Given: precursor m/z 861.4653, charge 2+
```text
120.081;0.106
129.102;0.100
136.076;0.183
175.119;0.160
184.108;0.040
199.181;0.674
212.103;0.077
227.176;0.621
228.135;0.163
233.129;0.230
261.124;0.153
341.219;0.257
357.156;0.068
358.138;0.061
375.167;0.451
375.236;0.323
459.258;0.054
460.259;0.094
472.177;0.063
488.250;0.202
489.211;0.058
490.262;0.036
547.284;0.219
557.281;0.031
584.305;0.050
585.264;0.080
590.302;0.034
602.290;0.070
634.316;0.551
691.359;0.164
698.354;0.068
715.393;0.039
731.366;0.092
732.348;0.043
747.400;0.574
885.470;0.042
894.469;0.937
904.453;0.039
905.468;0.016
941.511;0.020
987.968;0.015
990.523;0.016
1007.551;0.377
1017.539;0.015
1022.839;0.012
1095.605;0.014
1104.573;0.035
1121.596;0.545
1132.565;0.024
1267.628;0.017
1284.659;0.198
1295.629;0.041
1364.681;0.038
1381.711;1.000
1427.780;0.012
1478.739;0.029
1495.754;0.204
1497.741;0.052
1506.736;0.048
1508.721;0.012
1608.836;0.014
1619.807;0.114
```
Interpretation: ILNPYNLFLSGDSLR
Match confidence: confident, 99%
Other contenders: none in contention
Monoisotopic mass: 1720.9148 Da
Mass error: +0.7 ppm
Bond coverage: 13 of 14
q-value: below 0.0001
Source protein: Lysine-specific demethylase 5B (Kdm5b, Q80Y84)
Residues: 178-192
Protein's organism: Mus musculus
Neutral mass: 1720.916 Da
Ions assigned: y1 (175.119), y3 (375.236), y4 (490.262), y5 (547.284), y6 (634.316), y7 (747.400), y8 (894.469), y9 (1007.551), y10 (1121.596), y11 (1284.659), y12 (1381.711), y12 2+ (691.359), y13 (1495.754), y14 (1608.836), b2 (227.176), b3 (341.219), y9-NH3 (990.523), y10-NH3 (1104.573), y11-NH3 (1267.628), y12-NH3 (1364.681), y13-NH3 (1478.739), b5-NH3 (584.305), b6-NH3 (698.354), a2 (199.181), NP-CO internal (184.108), NP internal (212.103), LN internal (228.135), PY-CO internal (233.129), PY internal (261.124), NPY internal (375.167), LNPY internal (488.250), NPYN internal (489.211), immonium F (120.081), immonium Y (136.076)

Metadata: Taxon: Mus musculus. The sample: material: nuclear extract; extract: GFP-trap immunoprecipitate. Protease used: trypsin. Acquisition details: instrument Q Exactive HF-X, fragmentation HCD.